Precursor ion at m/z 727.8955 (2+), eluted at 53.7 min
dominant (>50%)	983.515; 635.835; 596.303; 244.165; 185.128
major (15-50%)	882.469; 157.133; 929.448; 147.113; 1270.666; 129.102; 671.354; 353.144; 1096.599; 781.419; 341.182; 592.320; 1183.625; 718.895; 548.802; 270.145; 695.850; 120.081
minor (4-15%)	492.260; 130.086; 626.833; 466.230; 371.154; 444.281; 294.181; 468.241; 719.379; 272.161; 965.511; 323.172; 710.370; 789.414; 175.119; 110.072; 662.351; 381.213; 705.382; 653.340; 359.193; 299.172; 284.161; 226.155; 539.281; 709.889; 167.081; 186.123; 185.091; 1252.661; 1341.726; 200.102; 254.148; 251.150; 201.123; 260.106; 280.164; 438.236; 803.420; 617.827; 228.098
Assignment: LASSLTTK[Carbamidomethyl]GASSFK
P(correct): 0.90
PTMs: carbamidomethylation on K8
Molecular formula: C63H107N17O22
Theoretical neutral mass: 1453.7777 Da
Share of listed intensity explained: 75%
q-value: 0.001
Species: Mus musculus
Annotation: immonium F at 120.081, y(1)-H2O at 129.102, y(1)-NH3 at 130.086, y(1) at 147.113, a(2) at 157.133, b(2) at 185.128, int SL at 201.123, a(3) at 244.165, b(3)-H2O at 254.148, b(3) at 272.161, y(2) at 294.181, b(4)-H2O at 341.182, b(4) at 359.193, y(3) at 381.213, y(4) at 468.241, y(9)(2+) at 492.260, y(5) at 539.281, y(10)(2+) at 548.802, y(11)(2+) at 592.320, y(6) at 596.303, y(12)-H2O(2+) at 626.833, y(12)(2+) at 635.835, y(13)-H2O(2+) at 662.351, y(13)(2+) at 671.354, precursor-H2O(2+) at 718.895, precursor-NH3(2+) at 719.379, y(7) at 781.419, y(8) at 882.469, y(9)-H2O at 965.511, y(9) at 983.515, y(10) at 1096.599, y(11) at 1183.625, y(12)-H2O at 1252.661, y(12) at 1270.666

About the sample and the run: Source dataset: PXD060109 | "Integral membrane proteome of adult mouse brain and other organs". This one is from Mus musculus. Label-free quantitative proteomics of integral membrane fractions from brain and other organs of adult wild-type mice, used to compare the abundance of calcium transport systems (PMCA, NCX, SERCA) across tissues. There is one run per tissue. The sample: genotype: wild type; material: heart; extract: integral membrane fraction (carbonate-extracted); time: adult. Proteolytic enzyme: trypsin.